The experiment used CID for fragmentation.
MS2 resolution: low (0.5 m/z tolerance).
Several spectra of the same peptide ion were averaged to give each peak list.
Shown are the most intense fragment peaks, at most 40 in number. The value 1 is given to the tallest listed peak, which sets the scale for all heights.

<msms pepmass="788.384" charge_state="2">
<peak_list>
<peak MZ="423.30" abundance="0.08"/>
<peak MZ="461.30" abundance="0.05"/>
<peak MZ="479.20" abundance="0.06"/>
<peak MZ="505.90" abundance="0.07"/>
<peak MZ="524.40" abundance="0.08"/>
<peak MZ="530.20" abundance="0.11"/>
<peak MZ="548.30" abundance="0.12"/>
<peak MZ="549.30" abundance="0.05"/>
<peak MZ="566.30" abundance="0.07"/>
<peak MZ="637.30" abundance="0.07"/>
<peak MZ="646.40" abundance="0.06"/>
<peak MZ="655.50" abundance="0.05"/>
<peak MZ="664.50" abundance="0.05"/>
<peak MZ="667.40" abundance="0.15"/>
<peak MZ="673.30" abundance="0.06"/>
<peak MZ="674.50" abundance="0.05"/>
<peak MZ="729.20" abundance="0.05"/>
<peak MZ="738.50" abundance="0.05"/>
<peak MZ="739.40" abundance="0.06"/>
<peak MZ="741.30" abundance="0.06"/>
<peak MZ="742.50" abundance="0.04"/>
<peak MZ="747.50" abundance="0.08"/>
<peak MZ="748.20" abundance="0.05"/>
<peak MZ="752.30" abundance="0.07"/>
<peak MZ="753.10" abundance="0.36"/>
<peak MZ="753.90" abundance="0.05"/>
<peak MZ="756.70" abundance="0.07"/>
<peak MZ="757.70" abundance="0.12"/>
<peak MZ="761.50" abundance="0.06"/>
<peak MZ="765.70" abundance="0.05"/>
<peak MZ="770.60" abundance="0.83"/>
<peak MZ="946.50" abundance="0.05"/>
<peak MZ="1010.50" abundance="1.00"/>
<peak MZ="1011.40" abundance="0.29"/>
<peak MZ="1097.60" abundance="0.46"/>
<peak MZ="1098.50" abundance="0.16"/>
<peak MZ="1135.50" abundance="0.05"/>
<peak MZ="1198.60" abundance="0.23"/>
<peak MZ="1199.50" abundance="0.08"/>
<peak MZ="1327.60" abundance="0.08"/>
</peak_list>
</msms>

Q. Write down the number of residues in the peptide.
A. 13 residues.

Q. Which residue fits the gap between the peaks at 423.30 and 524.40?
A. A difference of 101.10 is observed; it matches threonine (T), residue mass 101.05.

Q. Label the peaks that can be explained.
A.
y3 +YLK	423.30
y4 +T	524.40
y5 +L	637.30
y8 +PEM(ox)	1010.50
y8(2+)	505.90
y9 +S	1097.60
y10 +T	1198.60
y11 +E	1327.60
y11(2+)	664.50
b4	479.20
b5 +S	566.30
b4-H2O	461.30
b5-H2O	548.30
b10-H2O	1135.50
y8+i	1011.40
y9+i	1098.50
y10+i	1199.50

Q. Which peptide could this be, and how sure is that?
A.
- FTETSPEM(ox)LTYLK, probability 0.99